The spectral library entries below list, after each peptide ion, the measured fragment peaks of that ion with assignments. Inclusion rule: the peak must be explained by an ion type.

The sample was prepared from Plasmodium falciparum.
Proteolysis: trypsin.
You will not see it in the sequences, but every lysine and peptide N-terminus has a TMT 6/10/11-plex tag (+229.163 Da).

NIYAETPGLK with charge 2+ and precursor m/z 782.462
136.08	17 (immonium Y)
155.08	1 (internal-PG)
230.17	100 (cleaved tag)
231.10	1 (internal-ET)
316.22	10 (a1)
344.21	51 (b1)
376.27	52 (y1)
429.30	22 (a2)
457.30	31 (b2)
489.36	7 (y2)
546.38	5 (y3)
592.37	5 (a3)
620.36	26 (b3)
643.43	71 (y4)
663.40	1 (a4)
691.40	16 (b4)
744.48	20 (y5)
773.45	12 (parent-H2O++)
773.94	10 (parent-NH3++)
792.45	5 (a5)
820.44	31 (b5)
855.52	2 (y6-H2O)
873.52	10 (y6)
893.49	4 (a6)
903.48	1 (b6-H2O)
921.49	23 (b6)
944.56	14 (y7)
1107.62	17 (y8)
1160.64	3 (a9)
1188.64	6 (b9)
1220.71	5 (y9)
Estimated probability: 0.99

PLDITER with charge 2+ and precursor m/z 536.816
102.06	11 (immonium E)
112.09	9 (immonium R-NH3)
158.09	21 (y1-NH3)
175.12	96 (y1)
201.12	2 (internal-LD-CO)
203.10	2 (internal-TE-CO)
213.09	2 (internal-TE-H2O)
229.12	2 (internal-LD)
230.17	100 (cleaved tag)
231.10	9 (internal-TE)
286.15	2 (y2-H2O)
287.13	6 (y2-NH3)
304.16	7 (y2)
388.18	6 (y3-NH3)
405.21	7 (y3)
412.31	9 (a2)
440.31	13 (b2)
500.28	4 (y4-H2O)
501.27	2 (y4-NH3)
518.29	69 (y4)
527.81	2 (parent-H2O++)
555.33	99 (b3)
616.29	2 (y5-NH3)
633.32	10 (y5)
640.42	2 (a4)
668.42	20 (b4)
741.47	2 (a5)
746.40	7 (y6)
751.45	8 (b5-H2O)
769.46	15 (b5)
880.49	2 (b6-H2O)
Estimated probability: 0.99

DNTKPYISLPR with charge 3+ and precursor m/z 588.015
112.09	12 (immonium R-NH3)
136.08	5 (immonium Y)
157.11	5 (y1-H2O)
158.09	19 (y1-NH3)
175.12	90 (y1)
230.17	100 (cleaved tag)
255.14	54 (y2-NH3)
272.17	21 (y2)
345.20	21 (b1)
385.26	6 (y3)
431.24	4 (a2)
459.24	9 (b2)
459.28	66 (b4++)
472.29	11 (y4)
532.29	5 (a3)
560.29	6 (b3)
582.01	11 (parent-H2O+++)
582.34	6 (parent-NH3+++)
585.37	9 (y5)
601.87	8 (y8++)
645.88	30 (b7++)
652.40	8 (y9++)
680.39	28 (b8-H2O++)
689.39	51 (b8++)
709.42	32 (y10++)
736.93	8 (b9-H2O++)
745.93	14 (b9++)
748.44	5 (y6)
845.49	48 (y7)
Estimated probability: 0.99

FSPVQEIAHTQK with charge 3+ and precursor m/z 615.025
101.07	17 (immonium Q)
102.05	11 (immonium E)
110.07	100 (immonium H)
120.08	13 (immonium F)
169.13	2 (internal-PV-CO)
181.11	6 (internal-AH-CO)
185.09	2 (internal-SP)
197.13	2 (internal-PV)
209.10	15 (internal-AH)
230.11	2 (internal-TQ)
230.17	86 (cleaved tag)
239.11	5 (internal-HT)
258.11	16 (internal-QE)
325.19	2 (internal-PVQ)
349.24	4 (a1)
362.72	13 (y4-H2O++)
371.72	15 (y4++)
376.27	37 (y1)
377.24	9 (b1)
398.24	7 (y5-H2O++)
407.24	5 (y5++)
436.27	2 (a2)
464.27	25 (b2)
486.32	2 (y2-H2O)
487.31	6 (y2-NH3)
504.33	33 (y2)
587.37	4 (y3-H2O)
605.38	52 (y3)
609.02	4 (parent-H2O+++)
609.35	9 (parent-NH3+++)
632.40	6 (a4)
660.39	35 (b4)
724.43	7 (y4-H2O)
742.44	15 (y4)
788.45	19 (b5)
795.46	2 (y5-H2O)
813.48	19 (y5)
889.49	6 (a6)
900.47	4 (b6-NH3)
917.49	43 (b6)
926.56	2 (y6)
1030.58	10 (b7)
1101.61	9 (b8)
Estimated probability: 0.99